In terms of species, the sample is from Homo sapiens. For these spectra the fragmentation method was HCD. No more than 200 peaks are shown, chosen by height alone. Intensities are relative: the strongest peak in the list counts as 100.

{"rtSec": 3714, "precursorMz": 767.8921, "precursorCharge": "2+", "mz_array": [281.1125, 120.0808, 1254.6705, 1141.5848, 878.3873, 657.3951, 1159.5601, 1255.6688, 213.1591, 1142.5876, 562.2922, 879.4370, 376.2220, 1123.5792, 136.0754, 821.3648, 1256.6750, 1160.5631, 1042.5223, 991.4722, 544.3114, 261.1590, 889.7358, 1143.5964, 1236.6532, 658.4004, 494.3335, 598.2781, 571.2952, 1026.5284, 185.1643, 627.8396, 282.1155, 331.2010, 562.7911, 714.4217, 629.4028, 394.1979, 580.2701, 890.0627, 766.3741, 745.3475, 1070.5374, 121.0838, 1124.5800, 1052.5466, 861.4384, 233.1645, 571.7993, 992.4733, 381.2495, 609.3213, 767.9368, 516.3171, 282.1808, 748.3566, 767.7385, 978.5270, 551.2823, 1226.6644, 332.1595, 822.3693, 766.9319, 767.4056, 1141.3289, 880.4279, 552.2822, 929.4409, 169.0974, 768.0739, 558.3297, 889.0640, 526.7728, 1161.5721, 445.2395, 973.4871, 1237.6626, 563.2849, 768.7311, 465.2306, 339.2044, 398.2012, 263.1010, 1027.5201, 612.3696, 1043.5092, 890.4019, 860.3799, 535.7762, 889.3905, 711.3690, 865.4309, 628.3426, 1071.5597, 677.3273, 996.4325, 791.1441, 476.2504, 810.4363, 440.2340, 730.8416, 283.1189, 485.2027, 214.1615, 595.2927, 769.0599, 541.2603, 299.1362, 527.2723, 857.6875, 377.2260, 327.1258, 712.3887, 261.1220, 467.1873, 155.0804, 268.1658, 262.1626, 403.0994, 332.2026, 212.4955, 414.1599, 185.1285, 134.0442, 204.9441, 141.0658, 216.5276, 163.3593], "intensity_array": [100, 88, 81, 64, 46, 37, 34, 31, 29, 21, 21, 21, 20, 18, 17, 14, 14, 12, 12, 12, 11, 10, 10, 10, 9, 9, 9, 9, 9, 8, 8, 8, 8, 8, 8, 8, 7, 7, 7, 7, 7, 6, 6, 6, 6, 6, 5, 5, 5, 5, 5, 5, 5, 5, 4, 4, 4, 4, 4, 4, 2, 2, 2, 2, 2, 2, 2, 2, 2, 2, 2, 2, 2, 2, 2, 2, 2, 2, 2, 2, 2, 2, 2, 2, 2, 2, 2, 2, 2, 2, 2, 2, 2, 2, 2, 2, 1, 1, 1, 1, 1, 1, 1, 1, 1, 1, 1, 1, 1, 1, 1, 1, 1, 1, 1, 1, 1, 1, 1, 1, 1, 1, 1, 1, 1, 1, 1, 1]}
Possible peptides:
- VLYPALGPDGSALFD [secure, 99%]
Calculated monoisotopic mass: 1533.7715 Da
Mass error: -1.2 ppm
Intensity explained: 74%
Bonds covered: 9 of 14
Observed mass: 1533.770 Da
Ion assignments:
134.0442	y1
281.1125	y2
394.1979	y3
465.2306	y4
821.3648	y8
878.3873	y9
991.4722	y10
1159.5601	y12
213.1591	b2
376.2220	b3
544.3114	b5
657.3951	b6
714.4217	b7
1141.5848	b12
1254.6705	b13
263.1010	y2-H2O
860.3799	y9-H2O
1052.5466	b11-H2O
1123.5792	b12-H2O
1236.6532	b13-H2O
185.1643	a2
516.3171	a5
629.4028	a6
155.0804	int(GP)
169.0974	int(PA)
185.1285	int(AL)
233.1645	int(LF-CO)
261.1220	int(YP)
261.1590	int(LF)
268.1658	int(LGP)
282.1808	int(PAL)
332.1595	int(YPA)
339.2044	int(PALG)
541.2603	int(PDGSAL)
551.2823	int(PALGPD)
120.0808	imm F
136.0754	imm Y
121.0838	imm F iso1
214.1615	b2 iso1
262.1626	int(LF) iso1
282.1155	y2 iso1
283.1189	y2 iso2
377.2260	b3 iso1
552.2822	int(PALGPD) iso1
658.4004	b6 iso1
822.3693	y8 iso1
992.4733	y10 iso1
1124.5800	b12-H2O iso1
1142.5876	b12 iso1
1143.5964	b12 iso2
1160.5631	y12 iso1
1161.5721	y12 iso2
1237.6626	b13-H2O iso1
1255.6688	b13 iso1
1256.6750	b13 iso2